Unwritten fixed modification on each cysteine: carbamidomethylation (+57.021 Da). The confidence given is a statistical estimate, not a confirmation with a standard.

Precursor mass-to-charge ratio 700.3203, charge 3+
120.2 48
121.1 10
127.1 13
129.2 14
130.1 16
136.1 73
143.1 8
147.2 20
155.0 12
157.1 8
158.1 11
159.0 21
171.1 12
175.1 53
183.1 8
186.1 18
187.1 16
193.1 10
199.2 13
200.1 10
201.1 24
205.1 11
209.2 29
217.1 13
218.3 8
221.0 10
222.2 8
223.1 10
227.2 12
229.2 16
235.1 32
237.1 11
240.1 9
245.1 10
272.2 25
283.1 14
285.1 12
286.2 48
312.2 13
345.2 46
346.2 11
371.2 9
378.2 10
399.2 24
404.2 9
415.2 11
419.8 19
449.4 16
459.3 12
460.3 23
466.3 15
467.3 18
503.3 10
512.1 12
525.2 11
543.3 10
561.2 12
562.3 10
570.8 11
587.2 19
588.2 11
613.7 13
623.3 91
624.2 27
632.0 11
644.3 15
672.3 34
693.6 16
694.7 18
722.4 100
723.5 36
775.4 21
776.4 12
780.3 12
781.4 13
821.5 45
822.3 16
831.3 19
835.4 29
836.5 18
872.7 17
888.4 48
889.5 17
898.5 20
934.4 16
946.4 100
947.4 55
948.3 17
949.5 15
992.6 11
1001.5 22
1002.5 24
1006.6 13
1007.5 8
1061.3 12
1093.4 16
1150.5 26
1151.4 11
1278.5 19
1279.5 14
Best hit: RDWEDEDFGQVVYDAVR
Confidence: very strong
Formula: C92H131N25O32
Calculated monoisotopic mass: 2097.9392 Da
Precursor error: -0.1 ppm
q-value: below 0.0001
Taxon: Mycolicibacterium smegmatis
Explained peaks:
120.2 imm F
129.2 a1
136.1 imm Y
159.0 imm W
175.1 y1
272.2 b2
312.2 y5++
345.2 y3
460.3 y4
587.2 b4
623.3 y5
624.2 y5 13C
722.4 y6
723.5 y6 13C
821.5 y7
822.3 y7 13C
831.3 b6
946.4 b7
947.4 b7 13C
1006.6 y9
1007.5 y9 13C
1093.4 b8
1150.5 b9
1151.4 b9 13C
1278.5 b10
1279.5 b10 13C

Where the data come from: Sample organism: Mycolicibacterium smegmatis. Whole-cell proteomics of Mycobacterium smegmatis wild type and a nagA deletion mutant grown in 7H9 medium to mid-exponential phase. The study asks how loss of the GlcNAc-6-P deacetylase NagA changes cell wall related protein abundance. Conditions of this sample: material: whole cells; medium: Middlebrook 7H9; time: mid-exponential phase (OD600 0.8); genotype: nagA deletion mutant. The protease here was trypsin. The mass spectrometer used for acquisition was Orbitrap Fusion. MS2 resolution: low (0.5 m/z tolerance).